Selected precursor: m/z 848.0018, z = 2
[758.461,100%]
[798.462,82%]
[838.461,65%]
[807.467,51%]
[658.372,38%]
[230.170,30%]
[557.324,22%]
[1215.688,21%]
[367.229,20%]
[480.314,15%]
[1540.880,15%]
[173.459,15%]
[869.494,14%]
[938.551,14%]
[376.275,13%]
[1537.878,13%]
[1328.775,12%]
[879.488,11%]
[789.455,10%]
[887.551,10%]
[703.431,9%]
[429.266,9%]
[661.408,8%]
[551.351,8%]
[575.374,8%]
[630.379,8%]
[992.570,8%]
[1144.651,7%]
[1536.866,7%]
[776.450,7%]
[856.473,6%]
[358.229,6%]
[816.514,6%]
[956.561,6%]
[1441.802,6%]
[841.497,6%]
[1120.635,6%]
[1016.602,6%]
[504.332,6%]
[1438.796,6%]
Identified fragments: 376.275 (y1), 504.332 (y2), 575.374 (y3), 703.431 (y4), 816.514 (y5), 887.551 (y6), 1016.602 (y7), 1144.651 (y8), 1215.688 (y9), 1328.775 (y10), 367.229 (b1), 480.314 (b2), 551.351 (b3), 879.488 (b6), 992.570 (b7), 1120.635 (b8), 230.170 (cleaved tag)
Leading candidate: [TMT6plex]-HIAQEAIQAQK[TMT6plex] (secure, 99%)
Formula: C69[13C]8H129N19[15N]2O21
Error: +0.6 ppm
Intensity explained: 28%
Bonds covered: 10 of 10
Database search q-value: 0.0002
Organism: Homo sapiens
Residues whose order the peaks leave open: none

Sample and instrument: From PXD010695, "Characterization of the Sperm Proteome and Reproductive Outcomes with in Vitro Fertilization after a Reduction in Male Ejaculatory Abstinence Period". The sample under study is from Homo sapiens. Conditions of this sample: material: sperm from semen; clinical group: normal. Enzyme: trypsin. Measured on Orbitrap Fusion (HCD).